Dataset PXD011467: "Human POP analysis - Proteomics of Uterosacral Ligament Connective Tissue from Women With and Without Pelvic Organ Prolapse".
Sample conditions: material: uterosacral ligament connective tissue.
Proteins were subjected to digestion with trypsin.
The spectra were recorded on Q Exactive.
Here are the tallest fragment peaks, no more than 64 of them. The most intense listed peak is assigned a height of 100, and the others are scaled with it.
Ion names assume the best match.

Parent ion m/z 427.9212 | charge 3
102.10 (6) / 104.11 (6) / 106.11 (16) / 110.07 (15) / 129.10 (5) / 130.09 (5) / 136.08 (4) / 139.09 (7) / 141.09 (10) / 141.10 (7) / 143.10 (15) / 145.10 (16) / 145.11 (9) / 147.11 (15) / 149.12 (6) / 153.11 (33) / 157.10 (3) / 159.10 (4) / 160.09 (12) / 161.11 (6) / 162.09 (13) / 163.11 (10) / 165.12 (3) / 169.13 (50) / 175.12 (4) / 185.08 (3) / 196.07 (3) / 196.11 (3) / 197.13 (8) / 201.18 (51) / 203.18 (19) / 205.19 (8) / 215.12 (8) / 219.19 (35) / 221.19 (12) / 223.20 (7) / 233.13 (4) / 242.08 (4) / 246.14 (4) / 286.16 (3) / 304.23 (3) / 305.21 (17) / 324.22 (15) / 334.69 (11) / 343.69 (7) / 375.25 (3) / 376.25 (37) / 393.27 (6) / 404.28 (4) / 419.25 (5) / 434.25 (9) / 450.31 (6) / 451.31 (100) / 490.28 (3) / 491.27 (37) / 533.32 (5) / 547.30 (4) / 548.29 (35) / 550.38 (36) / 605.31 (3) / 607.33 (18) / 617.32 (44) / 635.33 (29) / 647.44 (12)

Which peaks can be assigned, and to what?
| m/z | ion |
|---|---|
| 451.31 | y1 +K(itraq8) |
| 550.38 | y2 +V |
| 647.44 | y3 +P |
| 324.22 | y3^2 |
| 376.25 | b1 +(itraq8)-A |
| 491.27 | b2 +D |
| 548.29 | b3 +G |
| 635.33 | b4 +S |
| 617.32 | b4-H2O |
| 607.33 | a4 |
| 305.21 | cleaved tag |

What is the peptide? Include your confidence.
1) (itraq8)-ADGSPVK(itraq8) - 90%

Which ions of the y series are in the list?
y1, y2 and y3.

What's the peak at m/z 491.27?
mz=491.27; ion=b2; description=the first 2 residues (AD), charge 1+

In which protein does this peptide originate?
Immunoglobulin lambda-1 light chain (P0DOX8), residues 154 to 160; number of other genes with the same peptide: 3.

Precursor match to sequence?
Error in ppm: -10.3 (calculated m/z 427.9256).